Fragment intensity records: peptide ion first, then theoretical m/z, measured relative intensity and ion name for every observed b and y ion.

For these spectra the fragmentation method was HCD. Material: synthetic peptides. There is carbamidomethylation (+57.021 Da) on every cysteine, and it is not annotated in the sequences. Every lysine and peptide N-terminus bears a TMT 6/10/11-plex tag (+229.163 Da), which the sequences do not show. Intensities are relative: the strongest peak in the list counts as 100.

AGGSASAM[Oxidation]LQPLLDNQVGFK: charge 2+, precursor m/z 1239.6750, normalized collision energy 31
301.21 15 b(1)
358.23 4 b(2)
376.28 37 y(1)
415.25 4 b(3)
502.28 11 b(4)
523.34 15 y(2)
573.32 19 b(5)
580.37 70 y(3)
660.35 26 b(6)
679.43 22 y(4)
731.39 30 b(7)
807.49 11 y(5)
878.42 19 b(8)
921.54 67 y(6)
991.51 26 b(9)
1036.56 26 y(7)
1119.57 74 b(10)
1149.65 19 y(8)
1262.73 4 y(9)
1329.70 7 b(12)
1359.78 100 y(10)
1442.79 7 b(13)
1487.84 15 y(11)
1557.81 19 b(14)
1600.93 7 y(12)
1898.98 4 b(17)

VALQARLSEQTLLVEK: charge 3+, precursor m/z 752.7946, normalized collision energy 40
329.24 49 b(1)
376.28 100 y(1)
400.28 31 b(2)
434.78 17 b(6)²⁺
505.32 61 y(2)
513.36 25 b(3)
599.36 20 b(9)²⁺
604.39 58 y(3)
641.42 35 b(4)
663.39 22 b(10)²⁺
712.46 11 b(5)
713.91 48 b(11)²⁺
717.47 45 y(4)
770.46 46 b(12)²⁺
827.00 36 b(13)²⁺
830.55 20 y(5)
872.51 5 y(13)²⁺
876.53 13 b(14)²⁺
929.05 4 y(14)²⁺
931.60 16 y(6)
941.05 8 b(15)²⁺
964.57 38 y(15)²⁺
1059.66 10 y(7)
1197.72 10 b(9)
1275.74 9 y(9)
1426.82 7 b(11)
1539.91 7 b(12)
1652.99 5 b(13)

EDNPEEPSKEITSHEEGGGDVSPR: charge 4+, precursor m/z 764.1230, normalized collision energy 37
175.12 9 y(1)
272.17 13 y(2)
359.20 18 y(3)
458.27 76 y(4)
474.24 45 b(2)
570.26 20 y(11)²⁺
573.30 4 y(5)
588.28 100 b(3)
613.77 6 y(12)²⁺
630.32 8 y(6)
664.30 4 y(13)²⁺
684.68 8 b(14)³⁺
685.34 7 b(4)
687.34 16 y(7)
704.36 13 y(18)³⁺
720.84 2 y(14)²⁺
727.70 24 b(15)³⁺
742.89 11 b(9)²⁺
744.36 75 y(8)
747.37 3 y(19)³⁺
770.71 16 b(16)³⁺
789.72 5 b(17)³⁺
790.39 4 y(20)³⁺
807.41 43 b(10)²⁺
808.72 3 b(18)³⁺
814.38 37 b(5)
822.74 5 y(21)³⁺
827.73 2 b(19)³⁺
860.75 3 y(22)³⁺
863.95 28 b(11)²⁺
866.07 17 b(20)³⁺
873.41 78 y(9)
899.09 1 y(23)³⁺
914.47 32 b(12)²⁺
928.11 1 b(22)³⁺
943.42 48 b(6)
957.99 41 b(13)²⁺
960.46 4 b(23)³⁺
963.99 1 y(16)²⁺
1002.45 60 y(10)
1007.51 3 y(17)²⁺
1026.52 5 b(14)²⁺
1056.03 27 y(18)²⁺
1091.04 1 b(15)²⁺
1120.55 5 y(19)²⁺
1127.51 2 b(8)
1139.51 10 y(11)
1185.07 2 y(20)²⁺
1212.58 1 b(18)²⁺
1226.54 7 y(12)
1233.60 1 y(21)²⁺
1327.59 8 y(13)
1440.67 2 y(14)
1569.71 1 y(15)

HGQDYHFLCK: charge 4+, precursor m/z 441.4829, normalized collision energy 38
184.12 32 b(1)²⁺
212.63 2 b(2)²⁺
268.66 4 y(2)²⁺
276.66 8 b(3)²⁺
323.16 8 b(6)³⁺
325.20 1 y(3)²⁺
334.17 44 b(4)²⁺
367.23 17 b(1)
376.28 50 y(1)
415.70 7 b(5)²⁺
424.25 8 b(2)
467.26 5 y(5)²⁺
484.23 23 b(6)²⁺
536.31 100 y(2)
552.31 5 b(3)
557.77 2 b(7)²⁺
649.39 36 y(3)
667.34 56 b(4)
796.46 15 y(4)
830.40 46 b(5)

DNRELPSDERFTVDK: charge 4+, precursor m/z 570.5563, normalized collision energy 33
308.17 8 b(3)²⁺
345.20 46 b(1)
372.70 9 b(4)²⁺
376.28 20 y(1)
429.24 8 b(5)²⁺
459.24 2 b(2)
474.92 3 y(10)³⁺
477.76 1 b(6)²⁺
481.25 6 b(10)³⁺
491.30 16 y(2)
497.80 9 y(6)²⁺
521.28 4 b(7)²⁺
562.32 100 y(7)²⁺
578.79 78 b(8)²⁺
590.37 8 y(3)
596.97 1 b(13)³⁺
619.83 2 y(8)²⁺
635.32 11 b(14)³⁺
643.31 5 b(9)²⁺
645.68 39 y(14)³⁺
663.35 5 y(9)²⁺
691.42 4 y(4)
711.87 22 y(10)²⁺
768.42 3 y(11)²⁺
832.94 2 y(12)²⁺
838.49 4 y(5)

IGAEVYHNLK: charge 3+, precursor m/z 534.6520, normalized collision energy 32
343.25 6 b(1)
370.73 54 y(4)²⁺
376.28 43 y(1)
400.28 2 b(2)
452.27 9 y(5)²⁺
471.31 6 b(3)
489.36 49 y(2)
500.28 26 b(7)²⁺
501.80 4 y(6)²⁺
557.30 32 b(8)²⁺
600.36 55 b(4)
603.40 100 y(3)
613.84 7 b(9)²⁺
630.35 5 y(9)²⁺
699.42 77 b(5)
740.46 27 y(4)
862.49 81 b(6)
903.52 5 y(5)

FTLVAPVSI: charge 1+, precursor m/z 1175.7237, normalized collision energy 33
219.13 1 y(2)
377.24 14 b(1)
415.26 7 y(4)
478.29 32 b(2)
486.29 3 y(5)
591.37 73 b(3)
690.44 100 b(4)
761.48 84 b(5)
858.53 3 b(6)
957.60 6 b(7)
1044.63 3 b(8)